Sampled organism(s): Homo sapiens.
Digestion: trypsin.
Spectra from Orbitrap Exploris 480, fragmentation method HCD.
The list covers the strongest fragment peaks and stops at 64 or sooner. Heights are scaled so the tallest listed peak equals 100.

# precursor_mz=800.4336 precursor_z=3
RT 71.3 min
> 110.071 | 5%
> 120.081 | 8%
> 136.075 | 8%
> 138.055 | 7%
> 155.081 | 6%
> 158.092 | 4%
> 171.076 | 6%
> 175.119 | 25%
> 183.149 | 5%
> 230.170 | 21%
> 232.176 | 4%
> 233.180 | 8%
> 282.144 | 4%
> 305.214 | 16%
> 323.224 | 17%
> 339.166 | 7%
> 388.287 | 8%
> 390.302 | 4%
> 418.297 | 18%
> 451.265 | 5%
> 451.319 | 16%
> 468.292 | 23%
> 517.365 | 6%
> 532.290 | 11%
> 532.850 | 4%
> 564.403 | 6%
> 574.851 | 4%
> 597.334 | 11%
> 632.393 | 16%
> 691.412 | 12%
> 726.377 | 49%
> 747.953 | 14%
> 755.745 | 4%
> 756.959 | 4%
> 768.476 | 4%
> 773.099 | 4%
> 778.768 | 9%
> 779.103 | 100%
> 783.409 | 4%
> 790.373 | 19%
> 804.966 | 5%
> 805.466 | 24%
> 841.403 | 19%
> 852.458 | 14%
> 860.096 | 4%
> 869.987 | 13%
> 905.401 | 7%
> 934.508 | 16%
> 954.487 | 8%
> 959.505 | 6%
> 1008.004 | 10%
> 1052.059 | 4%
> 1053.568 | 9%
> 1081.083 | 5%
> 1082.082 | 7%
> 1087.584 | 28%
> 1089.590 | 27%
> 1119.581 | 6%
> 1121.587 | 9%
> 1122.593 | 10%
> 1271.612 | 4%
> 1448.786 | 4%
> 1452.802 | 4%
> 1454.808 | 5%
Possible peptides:
  [+304.2071]-LVDK[+304.2071]STELN[+0.9840]EEPLM[+15.9949]R: moderate, 70%
  [+304.2071]-LVDK[+304.2071]STELN[+0.9840]EEP[+15.9949]LMR: very weak, 25%
The peaks do not settle the modification site.
Protein's organism: Homo sapiens
Precursor neutral mass: 2398.279 Da
Peak labels, taking the likeliest candidate:
158.092: y1-NH3
175.119: y1
305.214: intact tag
390.302: a1
418.297: b1
468.292: y4-CH4SO
517.365: b2
532.290: y4
532.850: b4++
597.334: y5-CH4SO
632.393: b3
691.412: b7++
726.377: y6-CH4SO
747.953: b8++
779.103: prec-CH4SO+++
790.373: y6
805.466: b9++
841.403: y7-CH4SO
869.987: b10++
905.401: y7
934.508: b11++
954.487: y8-CH4SO
1271.612: y11-CH4SO